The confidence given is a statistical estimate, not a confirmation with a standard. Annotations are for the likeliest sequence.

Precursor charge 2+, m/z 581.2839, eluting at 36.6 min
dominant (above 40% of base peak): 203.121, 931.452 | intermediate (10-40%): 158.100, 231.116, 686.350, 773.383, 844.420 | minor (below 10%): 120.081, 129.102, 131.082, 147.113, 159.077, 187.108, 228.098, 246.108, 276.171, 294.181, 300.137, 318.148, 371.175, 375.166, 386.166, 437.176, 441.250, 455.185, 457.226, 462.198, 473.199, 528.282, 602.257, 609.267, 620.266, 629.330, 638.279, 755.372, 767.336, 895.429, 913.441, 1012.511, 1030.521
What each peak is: 147.11 is y1; 294.18 is y2; 441.25 is y3; 528.28 is y4; 629.33 is y5; 686.35 is y6; 773.38 is y7; 844.42 is y8; 931.45 is y9; 1030.52 is y10; 231.12 is b2; 318.15 is b3; 129.10 is y1-18; 276.17 is y2-18; 755.37 is y7-18; 913.44 is y9-18; 457.23 is y9-18^2+; 1012.51 is y10-18; 300.14 is b3-18; 371.18 is b4-18; 203.12 is a2; 131.08 is SA-28 internal; 159.08 is SA internal; 187.11 is VS internal; 228.10 is SAS-18 internal; 246.11 is SAS internal; 120.08 is immonium F
Candidates, best first:
1. MVSASGTSFFK (very strong, 99%)
Formula: C52H80N12O16S
Intensity explained: 87%
Backbone bonds with an ion: 10 of 10
Order not shown by the fragments: none

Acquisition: Sample conditions: run type: standard. Precursor fragmentation: HCD. Sample: chemically synthesised peptides.